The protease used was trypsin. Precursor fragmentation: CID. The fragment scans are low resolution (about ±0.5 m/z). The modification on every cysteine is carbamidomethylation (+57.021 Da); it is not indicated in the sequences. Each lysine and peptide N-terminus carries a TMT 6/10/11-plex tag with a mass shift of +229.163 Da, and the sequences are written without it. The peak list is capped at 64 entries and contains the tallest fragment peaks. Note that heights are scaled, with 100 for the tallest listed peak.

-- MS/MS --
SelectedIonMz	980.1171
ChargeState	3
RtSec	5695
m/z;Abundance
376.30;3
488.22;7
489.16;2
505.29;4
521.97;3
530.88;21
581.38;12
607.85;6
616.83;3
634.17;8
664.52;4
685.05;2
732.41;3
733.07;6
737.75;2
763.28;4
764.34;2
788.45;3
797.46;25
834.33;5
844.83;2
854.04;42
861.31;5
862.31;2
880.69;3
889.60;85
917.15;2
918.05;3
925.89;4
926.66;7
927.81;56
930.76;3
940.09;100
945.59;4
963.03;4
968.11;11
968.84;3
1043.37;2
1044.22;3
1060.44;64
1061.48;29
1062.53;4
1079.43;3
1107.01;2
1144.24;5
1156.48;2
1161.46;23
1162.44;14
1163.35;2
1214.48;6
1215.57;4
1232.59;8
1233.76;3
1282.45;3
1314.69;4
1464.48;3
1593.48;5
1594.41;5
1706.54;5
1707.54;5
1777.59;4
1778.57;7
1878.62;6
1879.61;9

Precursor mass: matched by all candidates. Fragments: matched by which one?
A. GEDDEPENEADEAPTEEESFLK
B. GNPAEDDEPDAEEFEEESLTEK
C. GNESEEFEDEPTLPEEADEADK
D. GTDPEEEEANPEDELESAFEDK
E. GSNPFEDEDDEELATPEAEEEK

Option E: GSNPFEDEDDEELATPEAEEEK. Matching the b and y ions to the spectrum gives 3 for A, 2 for B, 6 for C, 2 for D and 22 for E.

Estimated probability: 0.99
Identified fragments: y1 at 376.30, y2 at 505.29, y7 2+ at 530.88, y8 2+ at 581.38, y9 2+ at 616.83, y3 at 634.17, b5 at 732.41, y11 2+ at 737.75, y4 at 763.28, y4 isotope at 764.34, b12 2+ at 797.46, y5 at 834.33, b13-H2O 2+ at 844.83, b13 2+ at 854.04, b6 at 861.31, b6 isotope at 862.31, b14 2+ at 889.60, b15-H2O 2+ at 930.76, b15 2+ at 940.09, y7 at 1060.44, y7 isotope at 1061.48, b18-H2O 2+ at 1079.43, y8 at 1161.46, y8 isotope at 1162.44, y9-H2O at 1214.48, y9-H2O isotope at 1215.57, y9 at 1232.59, y9 isotope at 1233.76, b11 at 1464.48, b12 at 1593.48, b12 isotope at 1594.41, b13 at 1706.54, b13 isotope at 1707.54, b14 at 1777.59, b15 at 1878.62